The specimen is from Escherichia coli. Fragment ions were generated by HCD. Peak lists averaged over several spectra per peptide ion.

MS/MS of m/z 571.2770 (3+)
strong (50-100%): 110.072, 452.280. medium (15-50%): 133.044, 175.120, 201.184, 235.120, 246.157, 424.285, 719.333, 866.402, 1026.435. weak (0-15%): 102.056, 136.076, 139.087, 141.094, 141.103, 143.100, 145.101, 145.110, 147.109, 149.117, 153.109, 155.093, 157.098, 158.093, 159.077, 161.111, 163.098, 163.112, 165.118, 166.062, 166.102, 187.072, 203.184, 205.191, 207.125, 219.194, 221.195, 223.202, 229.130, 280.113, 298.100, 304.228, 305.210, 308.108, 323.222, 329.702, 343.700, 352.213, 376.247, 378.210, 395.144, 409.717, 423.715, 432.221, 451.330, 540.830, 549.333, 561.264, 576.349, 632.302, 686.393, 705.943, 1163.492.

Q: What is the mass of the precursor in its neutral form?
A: A neutral mass of 1710.809 Da follows from (m/z − 1.00728) × 3.

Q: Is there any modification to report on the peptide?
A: Yes. The peptide carries the following: an iTRAQ 8-plex tag on the N-terminus and carbamidomethylation on C4.

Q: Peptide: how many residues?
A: Number of residues: 12.

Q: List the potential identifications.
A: (+304.21)-FPHC(+57.02)FSAEGEAR (confidence 99%)

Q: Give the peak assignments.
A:
- 175.120: y1
- 246.157: y2
- 432.221: y4
- 561.264: y5
- 632.302: y6
- 719.333: y7
- 866.402: y8
- 1026.435: y9
- 1163.492: y10
- 452.280: b1
- 549.333: b2
- 686.393: b3
- 343.700: b3^2
- 423.715: b4^2
- 158.093: y1-NH3
- 229.130: y2-NH3
- 424.285: a1
- 159.077: internal-SA
- 187.072: internal-EG
- 207.125: internal-PH-CO
- 235.120: internal-PH
- 280.113: internal-C(+57.02)F-CO
- 298.100: internal-HC(+57.02)
- 308.108: internal-C(+57.02)F
- 395.144: internal-PHC(+57.02)
- 102.056: imm(E)
- 110.072: imm(H)
- 133.044: imm(C(cam))
- 305.210: whole tag